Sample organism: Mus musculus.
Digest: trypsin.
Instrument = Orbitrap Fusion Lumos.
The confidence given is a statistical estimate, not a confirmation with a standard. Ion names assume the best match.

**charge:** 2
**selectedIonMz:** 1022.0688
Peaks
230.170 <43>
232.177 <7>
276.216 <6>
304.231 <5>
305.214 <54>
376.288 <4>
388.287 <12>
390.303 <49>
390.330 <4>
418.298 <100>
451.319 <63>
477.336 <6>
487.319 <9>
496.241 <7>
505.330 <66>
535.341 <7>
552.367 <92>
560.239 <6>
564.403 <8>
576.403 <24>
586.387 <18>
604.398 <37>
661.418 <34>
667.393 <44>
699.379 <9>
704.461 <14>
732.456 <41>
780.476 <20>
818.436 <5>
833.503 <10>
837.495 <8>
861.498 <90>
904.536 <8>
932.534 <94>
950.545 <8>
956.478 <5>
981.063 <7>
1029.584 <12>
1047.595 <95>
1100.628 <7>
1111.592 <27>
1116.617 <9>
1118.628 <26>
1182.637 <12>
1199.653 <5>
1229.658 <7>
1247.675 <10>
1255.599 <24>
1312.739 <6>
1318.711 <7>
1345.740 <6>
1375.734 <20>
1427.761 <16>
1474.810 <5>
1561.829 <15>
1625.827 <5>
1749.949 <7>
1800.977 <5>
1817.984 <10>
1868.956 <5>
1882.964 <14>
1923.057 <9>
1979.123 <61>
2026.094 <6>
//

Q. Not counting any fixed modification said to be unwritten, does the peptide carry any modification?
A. Yes, report a TMTpro tag on the N-terminus, oxidation on M10 and a TMTpro tag on K14.

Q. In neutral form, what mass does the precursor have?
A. (m/z − 1.00728) × 2 = 2042.123 Da.

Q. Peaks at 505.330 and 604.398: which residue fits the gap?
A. That is a gap of 99.068, so it matches valine (V) (residue mass 99.068).

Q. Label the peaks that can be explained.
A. cleaved tag 305.214 | a1 390.303 | b1 418.298 | y1 451.319 | a2 477.336 | b2-H2O 487.319 | b2 505.330 | y2-NH3 535.341 | y2 552.367 | PSM(ox)ID internal 560.239 | a3 576.403 | b3-H2O 586.387 | b3 604.398 | b4 661.418 | y3 667.393 | a5 704.461 | b5 732.456 | y4 780.476 | a6 833.503 | b6 861.498 | a7 904.536 | b7 932.534 | y6-CH4SO 950.545 | b8 1029.584 | y7-CH4SO 1047.595 | y7 1111.592 | b9 1116.617 | y8-CH4SO 1118.628 | y8 1182.637 | b10-CH4SO 1199.653 | y9-CH4SO 1247.675 | b11-CH4SO 1312.739 | y10-CH4SO 1318.711 | y11-CH4SO 1375.734 | b12-CH4SO 1427.761 | y12-CH4SO 1474.810 | y13-CH4SO 1561.829 | y13 1625.827

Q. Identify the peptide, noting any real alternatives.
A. (tmtpro)-ISVGAEAPSM(ox)IDTK(tmtpro)
Assignment confidence: secure

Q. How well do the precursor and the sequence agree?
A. +0.8 ppm, based on a calculated m/z of 1022.0680.